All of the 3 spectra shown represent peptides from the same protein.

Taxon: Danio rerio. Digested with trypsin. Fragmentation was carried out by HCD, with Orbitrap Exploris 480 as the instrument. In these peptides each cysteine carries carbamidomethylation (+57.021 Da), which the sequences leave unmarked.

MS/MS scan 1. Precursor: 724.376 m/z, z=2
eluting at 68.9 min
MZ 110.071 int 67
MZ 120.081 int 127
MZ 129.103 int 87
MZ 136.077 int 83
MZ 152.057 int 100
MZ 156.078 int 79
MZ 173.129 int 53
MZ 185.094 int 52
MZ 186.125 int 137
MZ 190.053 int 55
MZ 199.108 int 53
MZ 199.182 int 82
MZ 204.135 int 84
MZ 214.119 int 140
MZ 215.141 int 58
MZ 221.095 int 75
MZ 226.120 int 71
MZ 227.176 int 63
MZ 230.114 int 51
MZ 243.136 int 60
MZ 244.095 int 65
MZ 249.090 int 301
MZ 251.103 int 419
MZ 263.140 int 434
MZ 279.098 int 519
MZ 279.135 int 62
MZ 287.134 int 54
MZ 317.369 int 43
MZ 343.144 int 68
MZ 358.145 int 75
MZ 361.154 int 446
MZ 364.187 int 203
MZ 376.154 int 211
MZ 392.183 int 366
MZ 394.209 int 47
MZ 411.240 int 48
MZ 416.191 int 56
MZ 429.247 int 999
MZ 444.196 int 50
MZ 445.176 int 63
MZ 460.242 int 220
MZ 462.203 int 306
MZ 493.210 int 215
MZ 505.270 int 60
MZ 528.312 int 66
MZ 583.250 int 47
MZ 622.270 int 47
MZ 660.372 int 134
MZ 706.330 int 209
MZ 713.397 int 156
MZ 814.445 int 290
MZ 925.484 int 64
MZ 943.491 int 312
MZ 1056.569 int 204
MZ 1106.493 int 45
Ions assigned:
y2	204.135
y4	429.247
y5	528.312
y7	713.397
y8	814.445
y9	943.491
y10	1056.569
b2	279.098
b3	392.183
b4	505.270
y1-H2O	129.103
y2-H2O	186.125
y4-H2O	411.240
y9-H2O	925.484
a2	251.103
a3	364.187
int. II-CO	199.182
int. IE-CO	215.141
int. PQ	226.120
int. II	227.176
int. IE	243.136
int. TGQ	287.134
Imm-Y	136.077
Hits:
1) DYIIETGQVPQGK: high

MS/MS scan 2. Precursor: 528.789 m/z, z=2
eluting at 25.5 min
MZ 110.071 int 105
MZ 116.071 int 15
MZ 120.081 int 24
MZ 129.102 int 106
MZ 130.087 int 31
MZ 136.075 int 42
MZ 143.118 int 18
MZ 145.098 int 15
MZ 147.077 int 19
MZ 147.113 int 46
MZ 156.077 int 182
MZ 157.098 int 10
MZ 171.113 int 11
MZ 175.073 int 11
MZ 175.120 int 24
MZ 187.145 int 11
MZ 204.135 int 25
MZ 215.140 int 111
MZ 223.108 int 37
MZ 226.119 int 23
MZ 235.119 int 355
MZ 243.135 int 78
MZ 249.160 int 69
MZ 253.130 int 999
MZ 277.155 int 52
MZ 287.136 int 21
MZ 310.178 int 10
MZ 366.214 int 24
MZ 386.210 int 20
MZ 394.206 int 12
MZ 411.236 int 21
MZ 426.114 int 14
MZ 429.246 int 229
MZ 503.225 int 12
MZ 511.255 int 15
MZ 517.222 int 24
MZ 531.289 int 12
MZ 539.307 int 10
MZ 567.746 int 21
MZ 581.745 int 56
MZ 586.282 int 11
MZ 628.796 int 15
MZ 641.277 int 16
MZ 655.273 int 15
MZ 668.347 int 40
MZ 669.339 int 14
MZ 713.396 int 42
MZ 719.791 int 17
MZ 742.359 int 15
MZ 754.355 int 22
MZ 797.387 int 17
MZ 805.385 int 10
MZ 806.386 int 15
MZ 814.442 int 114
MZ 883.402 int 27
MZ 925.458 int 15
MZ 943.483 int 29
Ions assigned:
y1	147.113
y2	204.135
y4	429.246
y7	713.396
y8	814.442
y9	943.483
b2	243.135
y1-H2O	129.102
y1-NH3	130.087
y4-H2O	411.236
b5-H2O	511.255
a2	215.140
int. TGQ	287.136
Hits:
1) IETGQVPQGK: high

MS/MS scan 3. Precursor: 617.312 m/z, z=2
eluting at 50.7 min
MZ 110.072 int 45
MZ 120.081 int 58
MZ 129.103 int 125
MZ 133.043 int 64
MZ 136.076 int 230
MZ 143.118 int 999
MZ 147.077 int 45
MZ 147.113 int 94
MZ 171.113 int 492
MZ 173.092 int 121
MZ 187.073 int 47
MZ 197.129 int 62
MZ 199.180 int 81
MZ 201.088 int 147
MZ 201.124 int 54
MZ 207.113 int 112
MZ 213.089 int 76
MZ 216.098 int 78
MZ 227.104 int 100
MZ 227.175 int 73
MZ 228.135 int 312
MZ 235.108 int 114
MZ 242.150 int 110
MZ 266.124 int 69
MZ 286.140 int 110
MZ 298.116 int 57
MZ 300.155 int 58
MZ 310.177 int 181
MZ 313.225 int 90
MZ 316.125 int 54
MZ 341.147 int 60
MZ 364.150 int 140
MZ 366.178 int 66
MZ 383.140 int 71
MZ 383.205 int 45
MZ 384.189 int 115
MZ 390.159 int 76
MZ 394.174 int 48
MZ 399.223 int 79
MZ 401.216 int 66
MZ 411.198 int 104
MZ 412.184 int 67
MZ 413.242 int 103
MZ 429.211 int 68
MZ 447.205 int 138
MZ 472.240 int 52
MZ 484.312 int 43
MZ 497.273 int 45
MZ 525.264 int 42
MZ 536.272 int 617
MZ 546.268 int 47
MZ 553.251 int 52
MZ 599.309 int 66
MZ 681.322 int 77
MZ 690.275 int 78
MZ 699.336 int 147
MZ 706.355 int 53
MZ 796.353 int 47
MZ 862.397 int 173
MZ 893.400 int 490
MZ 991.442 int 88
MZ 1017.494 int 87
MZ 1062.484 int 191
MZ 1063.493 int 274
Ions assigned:
y1	147.113
y6	681.322
y7	796.353
y8	893.400
y8^2	447.205
y10	1063.493
b2	171.113
b3	228.135
y1-H2O	129.103
y7-NH3^2	390.159
a2	143.118
int. AD	187.073
int. YA-CO	207.113
int. PD	213.089
int. YA	235.108
int. PDQ	341.147
int. PDQYAD	690.275
Imm-Y	136.076
Hits:
1) AVGLPDQYADGK: high

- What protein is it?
  Glycine N-methyltransferase (gnmt, Q6P607).

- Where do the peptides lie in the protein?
  AVGLPDQYADGK (15-26), DYIIETGQVPQGK (180-192), IETGQVPQGK (183-192).

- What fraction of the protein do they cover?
  The protein has 294 residues and they cover 25 of them (9%).